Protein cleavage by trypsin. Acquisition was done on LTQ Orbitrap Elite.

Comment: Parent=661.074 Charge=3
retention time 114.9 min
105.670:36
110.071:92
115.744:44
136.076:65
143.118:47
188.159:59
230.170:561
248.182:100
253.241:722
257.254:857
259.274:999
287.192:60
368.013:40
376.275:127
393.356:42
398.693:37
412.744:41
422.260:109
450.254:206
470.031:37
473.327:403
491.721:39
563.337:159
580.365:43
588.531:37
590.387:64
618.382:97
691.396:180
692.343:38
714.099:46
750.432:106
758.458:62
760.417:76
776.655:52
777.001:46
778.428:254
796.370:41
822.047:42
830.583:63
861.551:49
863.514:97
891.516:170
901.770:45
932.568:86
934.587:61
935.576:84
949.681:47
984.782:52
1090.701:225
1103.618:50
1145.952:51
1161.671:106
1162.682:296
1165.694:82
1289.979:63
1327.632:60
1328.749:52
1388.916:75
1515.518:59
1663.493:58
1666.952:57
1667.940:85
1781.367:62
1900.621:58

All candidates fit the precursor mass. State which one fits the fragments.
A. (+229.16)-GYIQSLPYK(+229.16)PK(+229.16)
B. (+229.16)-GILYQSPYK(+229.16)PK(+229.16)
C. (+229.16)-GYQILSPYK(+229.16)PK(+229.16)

A
Compare the matched b and y ions: 10 for A, 6 for B and 8 for C.

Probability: 0.99
Identified fragments: 376.275 -> y1 +K(+229.16); 473.327 -> y2 +P; 830.583 -> y3 +K(+229.16); 1090.701 -> y5 +PY; 287.192 -> b1 +(+229.16)-G; 450.254 -> b2 +Y; 563.337 -> b3 +I; 691.396 -> b4 +Q; 778.428 -> b5 +S; 891.516 -> b6 +L; 760.417 -> b5-H2O; 422.260 -> a2; 750.432 -> a5; 863.514 -> a6; 618.382 -> internal PYK(+229.16); 136.076 -> imm. Y; 230.170 -> whole tag